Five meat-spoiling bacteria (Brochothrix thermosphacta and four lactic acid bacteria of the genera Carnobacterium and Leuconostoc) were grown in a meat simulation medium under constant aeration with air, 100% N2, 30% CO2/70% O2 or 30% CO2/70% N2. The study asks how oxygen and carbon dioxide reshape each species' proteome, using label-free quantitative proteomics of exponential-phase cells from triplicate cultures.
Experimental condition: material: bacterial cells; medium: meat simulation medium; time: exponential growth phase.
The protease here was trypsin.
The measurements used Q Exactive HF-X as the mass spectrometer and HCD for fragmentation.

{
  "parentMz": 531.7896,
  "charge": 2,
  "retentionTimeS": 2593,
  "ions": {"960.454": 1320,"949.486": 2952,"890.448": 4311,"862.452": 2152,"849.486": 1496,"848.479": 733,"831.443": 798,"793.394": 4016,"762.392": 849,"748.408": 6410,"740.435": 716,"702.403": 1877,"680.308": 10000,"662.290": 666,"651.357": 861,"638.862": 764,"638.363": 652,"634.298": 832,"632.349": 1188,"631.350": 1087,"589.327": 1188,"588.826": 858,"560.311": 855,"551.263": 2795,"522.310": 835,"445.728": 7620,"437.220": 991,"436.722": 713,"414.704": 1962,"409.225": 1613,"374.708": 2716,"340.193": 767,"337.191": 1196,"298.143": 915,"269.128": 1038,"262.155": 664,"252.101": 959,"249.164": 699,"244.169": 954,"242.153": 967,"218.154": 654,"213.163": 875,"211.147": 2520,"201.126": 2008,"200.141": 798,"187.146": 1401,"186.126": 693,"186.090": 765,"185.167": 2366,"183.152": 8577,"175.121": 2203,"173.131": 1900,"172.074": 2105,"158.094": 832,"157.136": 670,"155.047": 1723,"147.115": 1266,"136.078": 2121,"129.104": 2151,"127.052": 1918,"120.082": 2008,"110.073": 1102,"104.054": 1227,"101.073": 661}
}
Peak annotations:
m/z 175.121: y(1) +R
m/z 262.155: y(2) +S
m/z 409.225: y(3) +F
m/z 522.310: y(4) +I
m/z 651.357: y(5) +T[Formyl]
m/z 748.408: y(6) +P
m/z 374.708: y(6)^2
m/z 862.452: y(7) +N
m/z 949.486: y(8) +S
m/z 201.126: b(2) +IS
m/z 158.094: y(1)-NH3
m/z 298.143: b(3)-NH3
m/z 173.131: a(2)
m/z 340.193: int(PT[Formyl]I)
m/z 120.082: F immonium
Best hit: ISNPT[Formyl]IFSR
Confidence: 0.90
Molecular formula: C47H75N13O15
Calculated mass: 1061.5506 Da
Matched intensity: 25%
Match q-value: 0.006
Neutral mass: 1061.565 Da
Residues the ladder does not order: none